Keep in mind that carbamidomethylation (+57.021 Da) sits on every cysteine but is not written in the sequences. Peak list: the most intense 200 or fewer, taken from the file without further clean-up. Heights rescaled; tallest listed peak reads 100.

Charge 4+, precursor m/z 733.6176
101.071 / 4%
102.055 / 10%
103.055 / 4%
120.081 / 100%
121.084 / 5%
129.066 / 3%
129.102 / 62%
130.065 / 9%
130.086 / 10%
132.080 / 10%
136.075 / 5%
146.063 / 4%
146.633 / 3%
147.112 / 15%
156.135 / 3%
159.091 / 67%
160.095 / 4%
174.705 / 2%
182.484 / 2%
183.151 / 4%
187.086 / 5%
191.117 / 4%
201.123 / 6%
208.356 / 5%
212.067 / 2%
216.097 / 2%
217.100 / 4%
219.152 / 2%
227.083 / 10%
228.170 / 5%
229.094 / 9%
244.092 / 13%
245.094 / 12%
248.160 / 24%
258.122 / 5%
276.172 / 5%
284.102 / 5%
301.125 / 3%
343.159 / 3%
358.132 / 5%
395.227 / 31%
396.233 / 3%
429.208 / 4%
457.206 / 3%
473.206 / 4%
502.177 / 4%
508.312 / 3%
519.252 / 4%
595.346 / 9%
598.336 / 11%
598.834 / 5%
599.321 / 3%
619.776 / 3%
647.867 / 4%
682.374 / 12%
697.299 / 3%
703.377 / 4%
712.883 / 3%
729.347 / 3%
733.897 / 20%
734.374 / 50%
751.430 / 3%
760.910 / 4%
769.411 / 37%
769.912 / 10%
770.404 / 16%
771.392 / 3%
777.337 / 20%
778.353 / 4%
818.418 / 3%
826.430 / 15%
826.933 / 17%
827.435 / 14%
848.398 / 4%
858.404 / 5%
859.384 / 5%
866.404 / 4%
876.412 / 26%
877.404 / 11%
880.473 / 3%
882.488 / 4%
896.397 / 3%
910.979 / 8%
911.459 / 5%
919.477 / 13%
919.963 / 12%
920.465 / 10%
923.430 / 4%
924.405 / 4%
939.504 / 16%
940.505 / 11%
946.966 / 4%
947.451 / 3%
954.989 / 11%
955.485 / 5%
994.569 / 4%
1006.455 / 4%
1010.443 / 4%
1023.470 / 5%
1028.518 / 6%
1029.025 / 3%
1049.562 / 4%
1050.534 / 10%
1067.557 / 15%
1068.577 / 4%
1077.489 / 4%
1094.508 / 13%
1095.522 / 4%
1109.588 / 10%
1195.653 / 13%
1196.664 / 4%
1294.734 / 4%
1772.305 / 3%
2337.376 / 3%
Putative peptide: FKNEEEVFAWNNEVKQGLSSSIFTK 99%
Modifications: none; Precursor mass error: -1.3 ppm; Intensity explained: 69%; Taxon: Homo sapiens; Precursor neutral mass: 2930.441 Da
Fragment assignments: 101.071 is imm Q; 102.055 is imm E; 120.081 is imm F; 121.084 is imm F 13C; 129.102 is y1-H2O; 130.086 is y1-NH3; 147.112 is y1; 159.091 is imm W; 160.095 is imm W 13C; 201.123 is LS internal; 216.097 is NE-CO internal; 228.170 is VK internal; 229.094 is NN internal; 244.092 is NE internal; 248.160 is y2; 258.122 is AW internal; 276.172 is b2; 301.125 is WN internal; 343.159 is NEV internal; 358.132 is NNE internal; 395.227 is y3; 396.233 is y3 13C; 502.177 is NEEE internal; 508.312 is y4; 519.252 is b4; 595.346 is y5; 598.336 is y11 2+; 598.834 is y11 2+ 13C; 647.867 is y12 2+; 682.374 is y6; 703.377 is y13-H2O 2+; 729.347 is precursor-NH3 4+; 760.910 is y14-NH3 2+; 769.411 is y7; 777.337 is b6; 826.430 is y15 2+; 826.933 is y15 2+ 13C; 827.435 is y15 2+ 13C2; 858.404 is b7-H2O; 859.384 is b7-NH3; 876.412 is b7; 882.488 is y8; 919.477 is y16 2+; 939.504 is y9; 940.505 is y9 13C; 954.989 is y17 2+; 955.485 is y17 2+ 13C; 1006.455 is b8-NH3; 1023.470 is b8; 1028.518 is y18 2+; 1029.025 is y18 2+ 13C; 1049.562 is y10-H2O; 1050.534 is y10-NH3; 1067.557 is y10; 1077.489 is b9-NH3; 1094.508 is b9; 1195.653 is y11; 1196.664 is y11 13C; 1294.734 is y12

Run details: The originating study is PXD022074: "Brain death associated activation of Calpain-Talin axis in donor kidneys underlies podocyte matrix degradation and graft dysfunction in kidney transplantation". The sample material stems from Homo sapiens. The enzyme used for digestion was trypsin. For these measurements the instrument was Q Exactive HF.